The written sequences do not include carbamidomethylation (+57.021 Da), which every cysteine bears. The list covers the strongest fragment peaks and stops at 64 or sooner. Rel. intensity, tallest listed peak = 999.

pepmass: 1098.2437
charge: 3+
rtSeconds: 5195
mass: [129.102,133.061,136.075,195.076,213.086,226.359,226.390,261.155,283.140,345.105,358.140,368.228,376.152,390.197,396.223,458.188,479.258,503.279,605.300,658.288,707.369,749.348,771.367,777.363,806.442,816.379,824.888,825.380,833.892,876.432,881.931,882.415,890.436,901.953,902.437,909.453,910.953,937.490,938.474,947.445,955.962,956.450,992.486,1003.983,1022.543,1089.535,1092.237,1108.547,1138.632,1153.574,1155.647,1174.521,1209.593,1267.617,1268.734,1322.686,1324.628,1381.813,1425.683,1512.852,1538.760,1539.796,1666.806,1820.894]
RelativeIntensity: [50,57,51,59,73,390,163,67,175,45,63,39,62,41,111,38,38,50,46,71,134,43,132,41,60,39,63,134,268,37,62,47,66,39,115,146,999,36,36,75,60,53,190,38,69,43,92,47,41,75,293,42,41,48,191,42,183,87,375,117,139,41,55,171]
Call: unknown
Measured neutral mass: 3291.709 Da

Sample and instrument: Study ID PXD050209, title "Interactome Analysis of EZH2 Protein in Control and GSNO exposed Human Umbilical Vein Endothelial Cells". Sample species: Homo sapiens. Cells treated with 100 µM GSNO for 30 min; RIPA lysis; EZH2 immunoprecipitation on protein A magnetic beads; TCEP/iodoacetamide, trypsin digestion, C18 cleanup; nanoLC C18 110 min gradient, Orbitrap Exploris 240 DDA top 20. Sample details: strain: HUVEC; material: endothelial cell lysate; extract: EZH2 immunoprecipitate. Proteolysis was carried out with trypsin. Instrument and fragmentation method: Orbitrap Exploris 240, HCD.